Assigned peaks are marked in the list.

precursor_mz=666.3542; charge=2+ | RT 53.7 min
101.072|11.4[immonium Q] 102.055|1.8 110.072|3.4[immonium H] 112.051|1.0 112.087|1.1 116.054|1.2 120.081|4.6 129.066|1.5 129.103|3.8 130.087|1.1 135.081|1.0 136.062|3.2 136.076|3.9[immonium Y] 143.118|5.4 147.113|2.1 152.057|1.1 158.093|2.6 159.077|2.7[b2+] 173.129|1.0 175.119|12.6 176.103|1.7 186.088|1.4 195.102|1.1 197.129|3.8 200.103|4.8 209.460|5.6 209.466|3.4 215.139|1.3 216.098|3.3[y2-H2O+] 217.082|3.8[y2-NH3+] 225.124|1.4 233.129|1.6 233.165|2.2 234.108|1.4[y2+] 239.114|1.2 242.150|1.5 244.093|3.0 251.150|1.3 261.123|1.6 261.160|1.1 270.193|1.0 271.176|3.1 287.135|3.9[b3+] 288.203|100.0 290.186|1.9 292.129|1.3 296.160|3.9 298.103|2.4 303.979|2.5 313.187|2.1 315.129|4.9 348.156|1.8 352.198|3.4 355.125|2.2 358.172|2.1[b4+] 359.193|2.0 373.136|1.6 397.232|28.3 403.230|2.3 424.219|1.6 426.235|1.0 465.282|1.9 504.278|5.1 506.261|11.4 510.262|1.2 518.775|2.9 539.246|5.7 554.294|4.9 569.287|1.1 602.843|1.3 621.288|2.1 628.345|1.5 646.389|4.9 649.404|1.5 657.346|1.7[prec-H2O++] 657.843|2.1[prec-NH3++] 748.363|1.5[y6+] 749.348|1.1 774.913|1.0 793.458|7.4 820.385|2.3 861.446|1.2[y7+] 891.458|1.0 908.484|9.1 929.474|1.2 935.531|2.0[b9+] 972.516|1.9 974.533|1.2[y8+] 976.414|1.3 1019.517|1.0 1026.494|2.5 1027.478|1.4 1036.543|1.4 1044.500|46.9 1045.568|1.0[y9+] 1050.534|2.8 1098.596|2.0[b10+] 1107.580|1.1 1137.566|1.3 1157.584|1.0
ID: TGQALLTHLYQS, probability 90%
Formula: C59H94N16O19; Calculated monoisotopic mass: 1330.6881 Da; Share of listed intensity explained: 11%; Backbone bonds with an ion: 7 of 11; Source protein: ELAV-like protein 3 (Elavl3, Q60900); Position in protein: 210-221; Taxon: Mus musculus; Precursor neutral mass: 1330.694 Da; Order taken from the database: T1-G2, T7-L9, Q11-S12

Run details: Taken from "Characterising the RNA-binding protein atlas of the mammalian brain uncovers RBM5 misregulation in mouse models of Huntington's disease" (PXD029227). Sample origin: Mus musculus. The protease used was trypsin. MS2 fragmentation method: HCD.